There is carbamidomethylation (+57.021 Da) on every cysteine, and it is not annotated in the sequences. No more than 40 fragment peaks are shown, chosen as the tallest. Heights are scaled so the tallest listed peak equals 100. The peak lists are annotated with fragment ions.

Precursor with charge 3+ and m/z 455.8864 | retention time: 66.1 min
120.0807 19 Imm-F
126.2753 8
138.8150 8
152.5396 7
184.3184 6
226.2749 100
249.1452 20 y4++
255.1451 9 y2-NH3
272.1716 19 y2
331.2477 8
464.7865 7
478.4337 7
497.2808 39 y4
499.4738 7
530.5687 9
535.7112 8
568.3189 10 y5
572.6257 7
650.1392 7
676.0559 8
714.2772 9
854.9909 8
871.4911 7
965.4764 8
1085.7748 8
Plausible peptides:
1. FSFSEAEAPQPR, 0.90
Modified residues: none
Elemental formula: C61H88N16O20
Precursor error: +0.9 ppm
Intensity explained: 33%
Bonds covered: 3 of 11
Protein: UDP-3-O-acyl-N-acetylglucosamine deacetylase (CHLRE_16g653350v5, A0A2K3CSZ9)
Residues: 229-240
Order not shown by the fragments: F1-E7, P9-Q10, P11-R12

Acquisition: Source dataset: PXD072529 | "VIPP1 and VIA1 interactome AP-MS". Species in the dataset: Synechocystis sp. PCC 6803 and Chlamydomonas reinhardtii. Sample conditions: extract: co-immunoprecipitation eluate, in-gel trypsin digest. Proteins were cut into peptides with trypsin. Fragmentation mode: HCD.